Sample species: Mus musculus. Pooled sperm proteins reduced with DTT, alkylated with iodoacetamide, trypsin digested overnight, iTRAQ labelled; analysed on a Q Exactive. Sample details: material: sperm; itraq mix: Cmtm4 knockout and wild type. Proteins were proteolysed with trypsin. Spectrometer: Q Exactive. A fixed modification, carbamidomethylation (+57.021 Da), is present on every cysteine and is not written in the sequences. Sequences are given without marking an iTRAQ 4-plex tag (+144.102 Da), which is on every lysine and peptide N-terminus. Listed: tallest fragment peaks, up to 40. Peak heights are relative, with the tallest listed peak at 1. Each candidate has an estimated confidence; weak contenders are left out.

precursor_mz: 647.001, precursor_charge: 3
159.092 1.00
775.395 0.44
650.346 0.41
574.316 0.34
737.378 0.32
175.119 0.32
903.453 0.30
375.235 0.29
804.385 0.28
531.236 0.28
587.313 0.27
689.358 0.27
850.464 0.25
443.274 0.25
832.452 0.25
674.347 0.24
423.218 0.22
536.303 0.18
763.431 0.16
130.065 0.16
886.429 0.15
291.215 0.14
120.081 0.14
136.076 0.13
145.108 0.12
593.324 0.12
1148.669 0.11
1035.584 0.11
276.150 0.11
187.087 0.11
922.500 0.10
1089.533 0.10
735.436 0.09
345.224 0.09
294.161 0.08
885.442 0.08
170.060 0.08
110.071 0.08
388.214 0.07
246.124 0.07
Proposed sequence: MFIGGLSWQTSPDSLR
How sure: 0.99
Alternative assignments: -
Formula: C84[13C]3H135N22[15N]O25S | Bonds covered: 13 of 15 | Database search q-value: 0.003 | Measured neutral mass: 1937.981 Da | Order not fixed by the main ion series: P12-D13, S14-L15
Matched peaks:
- imm. F, 120.081
- whole tag, 145.108
- imm. W, 159.092
- y1, 175.119
- b1, 276.150
- y5++, 294.161
- y3, 375.235
- b2, 423.218
- b3, 536.303
- y5, 587.313
- b4, 593.324
- b5, 650.346
- y6, 674.347
- a6, 735.436
- b6, 763.431
- y7, 775.395
- b7-H2O, 832.452
- b7, 850.464
- y8-H2O, 885.442
- y8-NH3, 886.429
- y8, 903.453
- y9, 1089.533